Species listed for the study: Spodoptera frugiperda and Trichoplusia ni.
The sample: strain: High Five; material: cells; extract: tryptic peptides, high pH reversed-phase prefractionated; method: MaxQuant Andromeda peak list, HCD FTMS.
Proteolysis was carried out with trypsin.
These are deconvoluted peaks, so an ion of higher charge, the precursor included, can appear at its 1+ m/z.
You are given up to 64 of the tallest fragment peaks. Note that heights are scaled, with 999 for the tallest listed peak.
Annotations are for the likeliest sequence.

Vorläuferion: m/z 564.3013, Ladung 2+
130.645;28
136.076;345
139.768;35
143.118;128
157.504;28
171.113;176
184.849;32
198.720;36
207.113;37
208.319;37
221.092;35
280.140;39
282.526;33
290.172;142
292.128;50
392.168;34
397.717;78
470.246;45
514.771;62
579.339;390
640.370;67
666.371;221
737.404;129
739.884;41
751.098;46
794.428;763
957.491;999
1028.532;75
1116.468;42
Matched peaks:
136.08 imm. Y
143.12 a_2
171.11 b_2
221.09 int YG
290.17 y_5 2+
292.13 int AYG
397.72 y_8 2+
470.25 y_9-H2O 2+
514.77 y_10 2+
579.34 y_5
666.37 y_6
737.40 y_7
794.43 y_8
957.49 y_9
1028.53 y_10
Suggested sequence: VAYGASPHVAR
Match confidence: secure
Elemental formula: C50H78N16O14
Bonds covered: 6 of 10
Measured neutral mass: 1126.588 Da
Order taken from the database: P7-R11